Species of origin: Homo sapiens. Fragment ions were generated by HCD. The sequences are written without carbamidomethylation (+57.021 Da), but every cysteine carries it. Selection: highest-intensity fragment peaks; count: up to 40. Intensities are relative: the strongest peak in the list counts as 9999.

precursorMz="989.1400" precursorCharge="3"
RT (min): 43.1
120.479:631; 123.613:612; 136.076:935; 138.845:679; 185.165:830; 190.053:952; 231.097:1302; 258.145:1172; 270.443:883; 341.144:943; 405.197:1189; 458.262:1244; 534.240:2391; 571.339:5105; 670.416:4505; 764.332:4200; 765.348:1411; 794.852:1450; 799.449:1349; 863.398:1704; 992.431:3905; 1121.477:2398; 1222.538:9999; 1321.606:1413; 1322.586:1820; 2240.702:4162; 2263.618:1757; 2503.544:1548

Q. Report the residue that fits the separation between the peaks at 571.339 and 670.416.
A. Difference 99.077, in line with valine (V) (residue mass 99.068).

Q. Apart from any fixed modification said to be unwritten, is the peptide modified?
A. No.

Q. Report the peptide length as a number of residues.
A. Number of residues: 25.

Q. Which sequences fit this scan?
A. KETVIVEEQTEETQVTEEVTEEEEK
Confidence in the match: fairly high

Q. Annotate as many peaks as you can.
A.
y3	405.197
y4	534.240
y6	764.332
y7	863.398
y8	992.431
y9	1121.477
y10	1222.538
y11	1321.606
b2	258.145
b4	458.262
b5	571.339
b6	670.416
b7	799.449
int ET	231.097

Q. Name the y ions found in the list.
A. y3, y4, y6, y7, y8, y9, y10 and y11.